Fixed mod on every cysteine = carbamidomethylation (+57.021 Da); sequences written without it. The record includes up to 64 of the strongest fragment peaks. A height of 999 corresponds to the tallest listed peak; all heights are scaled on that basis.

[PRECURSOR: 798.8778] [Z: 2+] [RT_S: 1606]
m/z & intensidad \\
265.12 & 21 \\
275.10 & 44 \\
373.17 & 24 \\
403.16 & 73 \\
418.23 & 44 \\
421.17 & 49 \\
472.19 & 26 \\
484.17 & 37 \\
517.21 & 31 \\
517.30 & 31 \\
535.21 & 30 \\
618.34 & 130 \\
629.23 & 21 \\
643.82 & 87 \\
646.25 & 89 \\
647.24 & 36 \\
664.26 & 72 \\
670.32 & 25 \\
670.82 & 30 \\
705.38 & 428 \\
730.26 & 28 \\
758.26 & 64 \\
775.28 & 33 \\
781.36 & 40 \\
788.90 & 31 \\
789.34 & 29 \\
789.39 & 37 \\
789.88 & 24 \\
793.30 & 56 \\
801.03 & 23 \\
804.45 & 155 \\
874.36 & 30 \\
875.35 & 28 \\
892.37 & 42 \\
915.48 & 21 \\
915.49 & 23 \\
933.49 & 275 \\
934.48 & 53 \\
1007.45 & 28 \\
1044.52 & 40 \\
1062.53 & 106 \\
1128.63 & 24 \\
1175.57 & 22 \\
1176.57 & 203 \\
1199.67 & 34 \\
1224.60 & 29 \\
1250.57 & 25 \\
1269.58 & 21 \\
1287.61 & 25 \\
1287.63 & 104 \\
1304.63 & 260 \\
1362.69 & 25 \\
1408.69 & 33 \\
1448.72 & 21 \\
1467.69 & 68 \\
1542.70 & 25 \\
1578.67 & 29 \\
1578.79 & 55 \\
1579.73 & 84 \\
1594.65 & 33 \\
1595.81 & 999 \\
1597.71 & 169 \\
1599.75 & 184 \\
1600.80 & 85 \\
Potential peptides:
#1 EYQNEEVSTVDGVK	very high
Calculated mass: 1595.7315 Da | Error: +6.0 ppm | Explained intensity: 51% | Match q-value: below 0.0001
Annotated peaks: {"705.38": "y7", "933.49": "y9", "1304.63": "y12", "1176.57": "y11", "804.45": "y8", "618.34": "y6", "1062.53": "y10", "646.25": "b5-H2O", "643.82": "y12-H2O 2+", "403.16": "b3-H2O", "664.26": "b5", "1467.69": "y13", "793.30": "b6", "421.17": "b3", "275.10": "b2-H2O", "418.23": "y4", "892.37": "b7", "1044.52": "y10-H2O", "647.24": "b5-NH3", "775.28": "b6-H2O", "517.30": "y5", "517.21": "b4-H2O", "535.21": "b4", "874.36": "b7-H2O", "875.35": "b7-NH3", "1287.61": "y12-NH3", "373.17": "int. TVDG", "789.88": "precursor-H2O 2+", "915.48": "y9-H2O", "265.12": "a2"}

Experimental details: The sample was obtained from Chryseobacterium nematophagum. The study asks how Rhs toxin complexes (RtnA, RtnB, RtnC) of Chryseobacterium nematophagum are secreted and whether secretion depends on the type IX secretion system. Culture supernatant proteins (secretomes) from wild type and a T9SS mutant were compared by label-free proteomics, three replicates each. Recorded for this sample: material: culture supernatant (secreted proteins); time: overnight culture; extract: TCA precipitation. The digestion used trypsin. Instrument for these spectra: timsTOF HT.